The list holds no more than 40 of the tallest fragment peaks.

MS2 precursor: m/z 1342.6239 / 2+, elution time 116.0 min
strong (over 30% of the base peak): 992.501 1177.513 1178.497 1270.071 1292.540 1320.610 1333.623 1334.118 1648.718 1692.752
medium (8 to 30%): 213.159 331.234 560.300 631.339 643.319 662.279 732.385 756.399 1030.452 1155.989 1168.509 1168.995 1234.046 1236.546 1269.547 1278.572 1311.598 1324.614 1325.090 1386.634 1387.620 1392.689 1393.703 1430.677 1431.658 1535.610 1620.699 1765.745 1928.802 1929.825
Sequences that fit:
1) IVMGQNLYGYDWTLPYTAGGDLAK with a calcium ion in place of two protons (+37.947 Da); the site is not settled | low
Precursor neutral mass: 2683.233 Da
Interpreted peaks: b2 213.16, y3 331.23, y6 560.30, y7 631.34, b6 643.32, y8 732.39, b7 756.40, y10 992.50, y22++ 1236.55, b11 1292.54, p-H2O++ 1333.62, p-NH3++ 1334.12, y13 1392.69, y13 iso1 1393.70, b14 1692.75, y16 1765.75, y17 1928.80

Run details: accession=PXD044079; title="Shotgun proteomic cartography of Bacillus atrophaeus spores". The specimen is from Bacillus atrophaeus ATCC 9372. Experimental condition: strain: ATCC 9372; material: spores; extract: SDS-PAGE single band, trypsin digest. The proteins underwent trypsin digestion. Data were collected on Q Exactive HF.